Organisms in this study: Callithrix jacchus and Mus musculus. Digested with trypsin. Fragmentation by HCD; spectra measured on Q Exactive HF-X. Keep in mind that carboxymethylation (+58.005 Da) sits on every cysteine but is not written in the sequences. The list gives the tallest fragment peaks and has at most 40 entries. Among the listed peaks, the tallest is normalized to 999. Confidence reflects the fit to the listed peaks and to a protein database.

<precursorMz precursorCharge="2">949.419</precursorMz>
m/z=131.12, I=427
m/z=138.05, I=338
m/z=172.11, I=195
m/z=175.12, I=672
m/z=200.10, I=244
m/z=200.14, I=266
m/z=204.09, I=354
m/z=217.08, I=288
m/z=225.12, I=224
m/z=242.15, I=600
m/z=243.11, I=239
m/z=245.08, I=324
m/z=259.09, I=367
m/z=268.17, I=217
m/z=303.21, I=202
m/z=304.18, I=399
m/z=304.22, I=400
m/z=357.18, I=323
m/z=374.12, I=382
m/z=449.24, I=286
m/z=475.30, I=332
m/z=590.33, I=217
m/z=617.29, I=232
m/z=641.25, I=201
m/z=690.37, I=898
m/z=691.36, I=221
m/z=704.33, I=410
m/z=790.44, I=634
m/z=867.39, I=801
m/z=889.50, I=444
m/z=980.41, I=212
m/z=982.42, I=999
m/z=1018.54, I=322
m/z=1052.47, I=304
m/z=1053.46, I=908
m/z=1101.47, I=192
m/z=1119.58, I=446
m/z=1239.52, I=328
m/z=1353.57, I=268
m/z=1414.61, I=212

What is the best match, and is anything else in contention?
DEEEEM(+15.99)TEVSLDATKR (prob. 0.99)

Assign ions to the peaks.
y1 (175.12) | y7 (790.44) | y10 (1119.58) | y8 (889.50) | b3 (374.12) | y4 (475.30) | b2 (245.08) | y9 (1018.54) | a2 (217.08) | y5 (590.33) | y2 (303.21)